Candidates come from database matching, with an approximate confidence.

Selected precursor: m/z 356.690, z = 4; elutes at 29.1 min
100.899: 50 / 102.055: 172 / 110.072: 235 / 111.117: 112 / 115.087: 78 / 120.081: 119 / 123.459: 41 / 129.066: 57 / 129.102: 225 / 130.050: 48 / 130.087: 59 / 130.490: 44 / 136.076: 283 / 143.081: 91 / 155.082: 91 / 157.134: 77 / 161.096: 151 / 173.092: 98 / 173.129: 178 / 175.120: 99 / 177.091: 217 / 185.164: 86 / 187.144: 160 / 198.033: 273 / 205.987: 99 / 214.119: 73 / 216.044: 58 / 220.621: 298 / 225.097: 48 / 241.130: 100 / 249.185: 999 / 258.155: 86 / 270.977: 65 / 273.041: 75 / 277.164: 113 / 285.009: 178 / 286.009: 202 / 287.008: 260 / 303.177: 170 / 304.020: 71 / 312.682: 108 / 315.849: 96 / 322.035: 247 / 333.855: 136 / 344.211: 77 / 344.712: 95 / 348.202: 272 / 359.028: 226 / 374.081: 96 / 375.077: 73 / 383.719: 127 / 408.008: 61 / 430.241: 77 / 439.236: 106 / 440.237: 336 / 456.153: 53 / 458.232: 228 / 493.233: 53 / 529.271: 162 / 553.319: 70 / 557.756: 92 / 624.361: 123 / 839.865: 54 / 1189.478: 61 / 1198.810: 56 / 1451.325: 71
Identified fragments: [(102.06, "imm(E)"), (110.07, "imm(H)"), (175.12, "y_1"), (214.12, "int(AAA)"), (220.62, "y_4^2"), (241.13, "b_2-17"), (258.16, "b_2"), (277.16, "y_5^2"), (303.18, "y_3"), (312.68, "y_6^2"), (348.20, "y_7^2"), (383.72, "y_8^2"), (430.24, "a_4"), (439.24, "y_9-18^2"), (440.24, "y_4"), (458.23, "b_4"), (529.27, "b_5"), (553.32, "y_5"), (624.36, "y_6")]
Likeliest peptide: TRAEAEAAAIHGAR, 99%
Calculated mass: 1422.7328 Da
Bond coverage: 10 of 13
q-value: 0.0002
Source protein: RNA-binding protein 26 (Rbm26, Q6NZN0)
Protein's organism: Mus musculus
Observed mass: 1422.731 Da

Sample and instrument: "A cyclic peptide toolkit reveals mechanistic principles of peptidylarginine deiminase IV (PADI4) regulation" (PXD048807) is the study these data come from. The sample was prepared from Mus musculus. Sample conditions: strain: E14 mouse embryonic stem cells; material: cell lysate; genotype: stable expression of human PADI4; extract: cyclic peptide pull-down. Proteolysis: trypsin. Instrument = Q Exactive; fragmentation = HCD.